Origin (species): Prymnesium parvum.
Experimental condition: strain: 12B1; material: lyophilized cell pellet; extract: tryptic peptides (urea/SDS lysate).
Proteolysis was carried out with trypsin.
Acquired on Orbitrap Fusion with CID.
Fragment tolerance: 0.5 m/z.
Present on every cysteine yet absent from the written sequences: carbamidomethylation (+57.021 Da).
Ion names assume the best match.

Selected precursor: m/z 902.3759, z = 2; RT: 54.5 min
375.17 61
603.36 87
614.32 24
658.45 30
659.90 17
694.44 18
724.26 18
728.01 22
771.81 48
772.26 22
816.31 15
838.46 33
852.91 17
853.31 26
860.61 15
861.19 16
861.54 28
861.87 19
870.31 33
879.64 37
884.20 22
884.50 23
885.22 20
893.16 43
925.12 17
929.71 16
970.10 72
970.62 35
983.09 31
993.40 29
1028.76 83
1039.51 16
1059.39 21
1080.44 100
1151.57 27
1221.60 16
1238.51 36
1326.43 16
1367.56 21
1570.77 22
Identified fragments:
y6	694.44
y8 +NA	879.64
y9 +N	993.40
y10 +S	1080.44
y11 +A	1151.57
y12 +S	1238.51
y13 +E	1367.56
b7	724.26
b9 +SN	925.12
b10 +N	1039.51
b13 +ASE	1326.43
b15 +MI	1570.77
y8-H2O	861.54
y12-NH3	1221.60
p-H2O²⁺	893.16
Proposed peptide: M[+15.9949]SAMESASNNASEMISK (toss-up); else MSAM[+15.9949]ESASNNASEMISK (long shot)
Too few site-determining ions to place the modification firmly.
Protein match: ATP synthase subunit gamma (AB1Y20_003117, A0AB34JB12)
Location: 232-248
Protein's organism: Prymnesium parvum
Observed mass: 1802.737 Da